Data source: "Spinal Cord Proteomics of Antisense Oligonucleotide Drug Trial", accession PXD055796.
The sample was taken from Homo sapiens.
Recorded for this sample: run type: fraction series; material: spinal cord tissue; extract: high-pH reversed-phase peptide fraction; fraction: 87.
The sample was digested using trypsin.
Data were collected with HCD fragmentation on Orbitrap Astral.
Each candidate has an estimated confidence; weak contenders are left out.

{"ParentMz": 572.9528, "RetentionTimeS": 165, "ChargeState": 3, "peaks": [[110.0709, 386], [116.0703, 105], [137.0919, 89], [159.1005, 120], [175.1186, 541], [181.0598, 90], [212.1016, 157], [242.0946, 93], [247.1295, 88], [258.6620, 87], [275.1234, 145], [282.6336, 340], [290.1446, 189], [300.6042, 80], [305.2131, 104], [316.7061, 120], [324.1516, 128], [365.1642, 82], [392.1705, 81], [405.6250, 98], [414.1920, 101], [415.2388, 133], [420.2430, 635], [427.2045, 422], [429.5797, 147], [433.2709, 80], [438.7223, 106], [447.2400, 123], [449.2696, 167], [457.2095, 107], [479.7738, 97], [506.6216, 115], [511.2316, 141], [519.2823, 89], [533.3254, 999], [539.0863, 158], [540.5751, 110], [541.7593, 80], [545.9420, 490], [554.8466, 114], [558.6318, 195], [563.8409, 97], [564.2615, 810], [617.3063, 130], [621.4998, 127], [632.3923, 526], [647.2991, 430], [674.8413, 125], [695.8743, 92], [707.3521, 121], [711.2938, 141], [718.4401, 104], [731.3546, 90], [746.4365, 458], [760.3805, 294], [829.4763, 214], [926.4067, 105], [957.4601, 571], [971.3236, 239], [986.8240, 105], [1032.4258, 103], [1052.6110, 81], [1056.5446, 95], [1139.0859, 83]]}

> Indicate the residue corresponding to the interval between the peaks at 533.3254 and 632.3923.
The gap comes to 99.0669. The residue that fits is valine (V), residue mass 99.0684.

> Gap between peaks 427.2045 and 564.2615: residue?
The gap is 137.0570, which matches histidine (H), residue mass 137.0589.

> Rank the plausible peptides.
(tmtpro)-DIVNM(ox)LM(ox)HHDR
Conf.: almost certain

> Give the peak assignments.
imm. H (110.07), y1 (175.12), int. HH-CO (247.13), int. HH (275.12), y4^2 (282.63), y2 (290.14), intact tag (305.21), b1 (420.24), y3 (427.20), b2 (533.33), y4 (564.26), b3 (632.39), y5-CH4SO (647.30), y5 (711.29), a4 (718.44), b4 (746.44), y6-CH4SO (760.38), b5-CH4SO (829.48)

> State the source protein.
Glycogen phosphorylase, brain form (PYGB, P11216), residues 761 to 771; number of other genes with the same peptide: 2.